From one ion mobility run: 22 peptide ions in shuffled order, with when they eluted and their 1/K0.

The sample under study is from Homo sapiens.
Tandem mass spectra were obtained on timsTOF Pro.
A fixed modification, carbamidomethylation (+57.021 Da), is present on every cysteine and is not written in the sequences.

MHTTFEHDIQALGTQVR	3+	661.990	52.1	0.883
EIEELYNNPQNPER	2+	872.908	43.3	1.068
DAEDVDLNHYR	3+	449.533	35.5	0.761
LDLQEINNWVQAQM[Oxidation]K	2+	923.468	81.2	1.115
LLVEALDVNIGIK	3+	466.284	58.8	0.802
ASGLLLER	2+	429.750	39.0	0.797
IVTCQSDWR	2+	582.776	32.5	0.909
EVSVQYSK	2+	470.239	22.7	0.819
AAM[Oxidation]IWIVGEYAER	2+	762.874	69.2	1.036
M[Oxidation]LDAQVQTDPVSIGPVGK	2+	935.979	58.9	1.143
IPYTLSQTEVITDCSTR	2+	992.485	60.8	1.159
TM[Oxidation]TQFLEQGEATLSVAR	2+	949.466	63.4	1.142
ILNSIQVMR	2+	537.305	49.5	0.872
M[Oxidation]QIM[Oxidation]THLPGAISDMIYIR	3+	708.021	76.3	0.886
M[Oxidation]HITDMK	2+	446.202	10.8	0.795
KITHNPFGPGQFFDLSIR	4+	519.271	71.8	0.858
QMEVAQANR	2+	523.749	18.7	0.854
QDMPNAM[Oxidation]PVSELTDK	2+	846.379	48.2	1.064
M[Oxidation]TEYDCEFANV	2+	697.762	57.7	0.970
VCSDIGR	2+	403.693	15.3	0.760
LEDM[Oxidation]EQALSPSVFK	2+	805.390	56.7	1.047
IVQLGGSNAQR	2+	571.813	26.0	0.905